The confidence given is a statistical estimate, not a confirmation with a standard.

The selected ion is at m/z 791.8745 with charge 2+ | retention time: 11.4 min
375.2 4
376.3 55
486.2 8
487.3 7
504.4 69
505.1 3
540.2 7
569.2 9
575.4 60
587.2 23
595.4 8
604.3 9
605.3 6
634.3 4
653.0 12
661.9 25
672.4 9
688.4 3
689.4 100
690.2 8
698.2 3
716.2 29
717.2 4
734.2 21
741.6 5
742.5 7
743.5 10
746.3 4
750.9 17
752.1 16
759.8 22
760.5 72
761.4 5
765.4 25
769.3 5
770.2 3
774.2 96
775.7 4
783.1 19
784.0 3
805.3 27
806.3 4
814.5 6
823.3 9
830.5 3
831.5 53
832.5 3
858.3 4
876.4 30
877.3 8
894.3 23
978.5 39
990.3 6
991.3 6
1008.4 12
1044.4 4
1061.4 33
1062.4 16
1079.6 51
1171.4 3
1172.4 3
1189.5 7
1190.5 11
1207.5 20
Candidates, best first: {"EMDQTM[+15.9949]AANAQK[+229.1629]": "98%"}
Modified residues: oxidation on M6 and a TMT 6/10/11-plex tag on K12
Molecular formula: C60[13C]4H108N17[15N]O24S2
Calculated monoisotopic mass: 1581.7330 Da
Bonds covered: 10 of 11
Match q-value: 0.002
Source protein: UMP-CMP kinase (CMPK1, P30085)
Organism: Homo sapiens
Residues whose order the peaks leave open: E1-M2
Marked peaks: 376.3 = y1; 486.2 = b4-H2O; 504.4 = y2; 575.4 = y3; 587.2 = b5-H2O; 604.3 = y9^2+; 605.3 = b5; 653.0 = y10-H2O^2+; 661.9 = y10^2+; 672.4 = y4-NH3; 689.4 = y4; 690.2 = y4 iso1; 734.2 = b6-H2O; 742.5 = y5-H2O; 743.5 = y5-NH3; 760.5 = y5; 761.4 = y5 iso1; 783.1 = parent-H2O^2+; 805.3 = b7-H2O; 814.5 = y6-NH3; 823.3 = b7; 831.5 = y6; 832.5 = y6 iso1; 876.4 = b8-H2O; 894.3 = b8; 978.5 = y7; 990.3 = b9-H2O; 1008.4 = b9; 1061.4 = b10-H2O; 1079.6 = y8; 1189.5 = b11-H2O; 1190.5 = b11-NH3; 1207.5 = b11

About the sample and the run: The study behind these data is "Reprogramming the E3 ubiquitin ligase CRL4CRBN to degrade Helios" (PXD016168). Taxonomy: Homo sapiens. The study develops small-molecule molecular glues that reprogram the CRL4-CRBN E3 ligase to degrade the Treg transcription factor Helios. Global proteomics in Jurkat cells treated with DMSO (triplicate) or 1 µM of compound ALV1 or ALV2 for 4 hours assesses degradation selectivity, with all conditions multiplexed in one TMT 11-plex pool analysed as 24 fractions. The sample: run type: fraction series; strain: Jurkat; material: cells; health: T-cell acute lymphoblastic leukemia cell line; time: 4 hours; tmt channels: vehicle (DMSO) x3, ALV1 1 µM, ALV2 1 µM; fraction: 4. Proteins were digested with trypsin. The spectra come from Orbitrap Fusion Lumos, and fragmentation was by CID. The fragment scans are low resolution (about ±0.5 m/z).